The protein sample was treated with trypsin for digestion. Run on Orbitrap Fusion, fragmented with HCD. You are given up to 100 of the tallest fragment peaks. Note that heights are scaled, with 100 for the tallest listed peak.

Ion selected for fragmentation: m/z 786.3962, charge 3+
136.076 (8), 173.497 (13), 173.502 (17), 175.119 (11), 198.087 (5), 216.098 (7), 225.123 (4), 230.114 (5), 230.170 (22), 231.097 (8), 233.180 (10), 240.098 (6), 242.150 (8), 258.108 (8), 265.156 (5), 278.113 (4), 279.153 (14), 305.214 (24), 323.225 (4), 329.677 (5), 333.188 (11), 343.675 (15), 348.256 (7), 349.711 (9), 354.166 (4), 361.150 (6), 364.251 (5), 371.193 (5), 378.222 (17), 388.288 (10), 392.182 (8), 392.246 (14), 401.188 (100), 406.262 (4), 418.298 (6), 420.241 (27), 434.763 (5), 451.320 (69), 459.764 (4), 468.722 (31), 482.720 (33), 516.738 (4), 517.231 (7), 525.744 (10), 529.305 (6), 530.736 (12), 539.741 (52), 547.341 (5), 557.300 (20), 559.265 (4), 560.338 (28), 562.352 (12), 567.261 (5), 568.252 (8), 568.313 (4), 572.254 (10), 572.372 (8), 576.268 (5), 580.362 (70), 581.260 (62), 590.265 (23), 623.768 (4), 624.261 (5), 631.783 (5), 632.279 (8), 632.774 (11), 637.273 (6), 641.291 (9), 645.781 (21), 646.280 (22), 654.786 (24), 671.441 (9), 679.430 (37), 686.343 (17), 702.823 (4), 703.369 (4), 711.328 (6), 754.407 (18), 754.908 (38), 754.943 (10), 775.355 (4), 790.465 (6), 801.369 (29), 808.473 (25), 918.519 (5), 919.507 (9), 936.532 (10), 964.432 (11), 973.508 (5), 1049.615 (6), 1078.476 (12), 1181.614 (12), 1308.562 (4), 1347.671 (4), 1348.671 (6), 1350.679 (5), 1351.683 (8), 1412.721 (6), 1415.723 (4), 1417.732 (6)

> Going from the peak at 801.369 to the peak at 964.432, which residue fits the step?
A residue mass of 163.063, that of tyrosine (Y), matches the observed gap of 163.063.

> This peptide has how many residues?
Residue count: 14.

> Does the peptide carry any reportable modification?
Yes, namely a TMTpro tag on the N-terminus and a TMTpro tag on K14.

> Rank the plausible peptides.
- [+304.2071]-DHEDYNTELQEVEK[+304.2071] [0.99]

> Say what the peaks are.
y1+ (451.320) | y2+ (580.362) | y3+ (679.430) | y4+ (808.473) | y5+ (936.532) | y6+ (1049.615) | b1+ (420.241) | b2+ (557.300) | b2++ (279.153) | b3+ (686.343) | b3++ (343.675) | b4+ (801.369) | b4++ (401.188) | b5+ (964.432) | b5++ (482.720) | b6+ (1078.476) | b6++ (539.741) | b7++ (590.265) | b8+ (1308.562) | b8++ (654.786) | b9++ (711.328) | b10++ (775.355) | y2-H2O+ (562.352) | y4-H2O+ (790.465) | y5-H2O+ (918.519) | y5-NH3+ (919.507) | y5-H2O++ (459.764) | b4-H2O++ (392.182) | b6-H2O++ (530.736) | b7-H2O++ (581.260) | b8-H2O++ (645.781) | a1+ (392.246) | a2+ (529.305) | int. NT-H2O (198.087) | int. NT (216.098) | int. QE-CO (230.114) | int. TE (231.097) | int. QE-H2O (240.098) | int. LQ (242.150) | int. QE (258.108) | int. YN (278.113) | int. ELQ (371.193) | immonium Y (136.076) | cleaved tag (305.214) | b8-H2O++ 13C (646.280)

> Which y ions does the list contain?
y1, y2, y3, y4, y5 and y6.

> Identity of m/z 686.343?
m/z 686.343 corresponds to b3+, i.e. the first 3 residues (DHE), charge 1+.